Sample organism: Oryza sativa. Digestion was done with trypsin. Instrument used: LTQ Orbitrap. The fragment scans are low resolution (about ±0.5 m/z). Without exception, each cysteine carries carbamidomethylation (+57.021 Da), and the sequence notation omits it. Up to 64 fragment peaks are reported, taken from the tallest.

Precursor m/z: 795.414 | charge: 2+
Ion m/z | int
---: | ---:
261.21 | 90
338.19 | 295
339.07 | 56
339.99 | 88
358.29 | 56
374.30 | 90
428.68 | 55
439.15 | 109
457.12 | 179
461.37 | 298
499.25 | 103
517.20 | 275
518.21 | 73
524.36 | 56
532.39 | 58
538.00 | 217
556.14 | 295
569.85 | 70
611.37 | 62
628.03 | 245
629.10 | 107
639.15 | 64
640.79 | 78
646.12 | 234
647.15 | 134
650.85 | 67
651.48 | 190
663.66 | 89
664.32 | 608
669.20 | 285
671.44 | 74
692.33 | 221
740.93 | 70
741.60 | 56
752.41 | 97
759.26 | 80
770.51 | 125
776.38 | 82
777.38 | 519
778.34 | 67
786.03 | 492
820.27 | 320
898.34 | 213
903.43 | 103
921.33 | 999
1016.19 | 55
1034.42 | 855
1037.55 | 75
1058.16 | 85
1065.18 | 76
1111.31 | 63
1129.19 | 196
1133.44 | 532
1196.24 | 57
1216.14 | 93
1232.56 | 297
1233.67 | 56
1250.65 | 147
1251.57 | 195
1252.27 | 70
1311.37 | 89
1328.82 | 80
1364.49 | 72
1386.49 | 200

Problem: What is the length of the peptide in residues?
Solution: Residues: 15.

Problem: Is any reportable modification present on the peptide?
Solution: No modifications to list.

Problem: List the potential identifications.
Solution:
* EEVVVITQCASLGGK, 0.99

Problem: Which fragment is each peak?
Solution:
261.21,y3
374.30,y4
692.33,y7
820.27,y8
921.33,y9
1034.42,y10
1133.44,y11
1232.56,y12
457.12,b4
556.14,b5
669.20,b6
898.34,b8
1386.49,b13
339.99,b3-H2O
439.15,b4-H2O
1111.31,b10-H2O
786.03,precursor-H2O(2+)
1233.67,y12 iso1

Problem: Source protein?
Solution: Anamorsin homolog 1 (Os04g0674400, Q7XQ97), residues 34 to 48; it is shared, with other genes numbering 2.

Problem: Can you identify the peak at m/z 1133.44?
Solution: m/z 1133.44 is due to y11, that is, the last 11 residues (VITQCASLGGK), charge 1+.

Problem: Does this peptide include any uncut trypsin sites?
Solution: No site was missed.

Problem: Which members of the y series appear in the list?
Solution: y3, y4, y7, y8, y9, y10, y11 and y12.